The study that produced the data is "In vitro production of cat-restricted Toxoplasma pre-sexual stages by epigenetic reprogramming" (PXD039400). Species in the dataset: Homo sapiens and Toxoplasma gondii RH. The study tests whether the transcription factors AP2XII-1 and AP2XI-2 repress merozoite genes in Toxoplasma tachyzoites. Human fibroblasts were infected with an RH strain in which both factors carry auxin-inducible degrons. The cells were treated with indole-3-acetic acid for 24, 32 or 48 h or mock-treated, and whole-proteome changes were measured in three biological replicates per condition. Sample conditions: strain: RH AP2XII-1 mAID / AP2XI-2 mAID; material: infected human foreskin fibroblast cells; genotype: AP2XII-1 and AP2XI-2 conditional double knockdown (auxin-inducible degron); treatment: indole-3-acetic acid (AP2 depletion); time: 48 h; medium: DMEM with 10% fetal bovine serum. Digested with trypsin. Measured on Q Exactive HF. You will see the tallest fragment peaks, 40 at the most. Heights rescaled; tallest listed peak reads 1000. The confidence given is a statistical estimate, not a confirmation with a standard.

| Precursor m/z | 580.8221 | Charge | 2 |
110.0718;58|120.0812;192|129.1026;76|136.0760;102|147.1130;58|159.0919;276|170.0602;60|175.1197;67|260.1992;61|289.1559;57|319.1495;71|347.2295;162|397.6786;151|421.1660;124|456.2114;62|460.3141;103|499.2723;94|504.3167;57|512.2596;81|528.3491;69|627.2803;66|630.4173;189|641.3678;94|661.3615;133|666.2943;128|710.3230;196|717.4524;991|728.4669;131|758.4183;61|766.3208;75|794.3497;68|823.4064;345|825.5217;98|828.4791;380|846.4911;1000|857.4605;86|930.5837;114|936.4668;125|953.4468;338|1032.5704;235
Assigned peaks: 147.1130: y1 | 260.1992: y2 | 347.2295: y3 | 460.3141: y4 | 630.4173: y6 | 717.4524: y7 | 846.4911: y8 | 1032.5704: y9 | 129.1026: y1-18 | 828.4791: y8-18 | 159.0919: imm(W)
Potential peptides:
#1 GAWESGLLSLK (confidence 99%)
Mass error: +5.1 ppm | Matched intensity: 52% | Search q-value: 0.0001 | Species: Toxoplasma gondii | Observed mass: 1159.630 Da